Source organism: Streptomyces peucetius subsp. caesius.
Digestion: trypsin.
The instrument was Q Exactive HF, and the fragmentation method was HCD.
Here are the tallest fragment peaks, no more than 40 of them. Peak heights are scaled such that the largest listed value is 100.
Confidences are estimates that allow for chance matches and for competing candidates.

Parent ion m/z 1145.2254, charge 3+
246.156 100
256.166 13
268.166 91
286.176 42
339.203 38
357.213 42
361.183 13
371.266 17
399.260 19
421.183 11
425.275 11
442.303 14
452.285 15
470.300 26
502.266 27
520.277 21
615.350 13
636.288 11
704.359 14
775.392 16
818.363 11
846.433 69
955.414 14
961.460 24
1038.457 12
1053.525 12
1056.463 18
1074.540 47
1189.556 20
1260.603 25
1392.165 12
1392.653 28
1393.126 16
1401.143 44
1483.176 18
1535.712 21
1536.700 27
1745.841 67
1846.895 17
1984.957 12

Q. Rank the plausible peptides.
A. LTALAYPEGHPYHHTPIGSMADLDAATLEDAR [99%]

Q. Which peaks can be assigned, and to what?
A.
| m/z | ion |
|---|---|
| 246.156 | y2 |
| 268.166 | b3-18 |
| 846.433 | y8 |
| 1745.841 | y17 |
| 1074.540 | y10 |
| 1401.143 | y26(2+) |
| 357.213 | int TALA |
| 286.176 | b3 |
| 1392.653 | y26-17(2+) |
| 470.300 | b5 |
| 1260.603 | y12 |
| 961.460 | y9 |
| 1535.712 | y15 |
| 1189.556 | y11 |
| 399.260 | b4 |
| 1846.895 | y18 |
| 371.266 | a4 |
| 775.392 | y7 |
| 452.285 | b5-18 |
| 704.359 | y6 |
| 442.303 | a5 |
| 256.166 | int ALA |
| 361.183 | y3 |
| 615.350 | b6-18 |
| 1053.525 | b10 |
| 1392.165 | y26-18(2+) |
| 636.288 | int PYHHT |
| 421.183 | int PEGH |